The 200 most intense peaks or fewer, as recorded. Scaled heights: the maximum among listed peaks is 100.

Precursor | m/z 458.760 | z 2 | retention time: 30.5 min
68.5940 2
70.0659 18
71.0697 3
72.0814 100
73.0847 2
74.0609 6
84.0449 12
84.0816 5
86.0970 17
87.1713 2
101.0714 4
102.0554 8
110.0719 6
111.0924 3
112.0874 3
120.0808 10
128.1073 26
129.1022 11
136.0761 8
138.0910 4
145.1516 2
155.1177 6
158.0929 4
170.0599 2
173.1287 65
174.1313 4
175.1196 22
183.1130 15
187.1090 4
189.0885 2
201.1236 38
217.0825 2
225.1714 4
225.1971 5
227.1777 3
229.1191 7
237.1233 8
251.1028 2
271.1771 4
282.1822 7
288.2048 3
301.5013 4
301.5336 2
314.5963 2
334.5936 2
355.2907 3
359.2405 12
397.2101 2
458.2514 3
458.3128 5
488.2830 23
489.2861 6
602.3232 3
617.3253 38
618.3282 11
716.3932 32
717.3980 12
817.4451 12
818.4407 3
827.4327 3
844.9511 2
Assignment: VTVEEAIR, probability 99%
Elemental formula: C39H69N11O14
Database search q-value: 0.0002
Taxon: Streptomyces peucetius
Observed mass: 915.505 Da
Peak assignments:
y1 175.12
y2 288.20
y3 359.24
y4 488.28
y5 617.33
y6 716.39
y7 817.45
b2 201.12
y1-NH3 158.09
y2-NH3 271.18
b2-H2O 183.11
b3-H2O 282.18
a2 173.13
int(VE) 229.12
imm. V 72.08
imm. T 74.06
imm. E-H2O 84.04
imm. L/I 86.10
imm. E 102.06
imm. R-NH3 112.09
imm. V+i 73.08
a2+i 174.13
y4+i 489.29
y5+i 618.33
y6+i 717.40

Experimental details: Sample origin: Streptomyces peucetius subsp. caesius. Proteins were subjected to digestion with trypsin. Peptides were fragmented with HCD and the spectra were recorded on Q Exactive HF.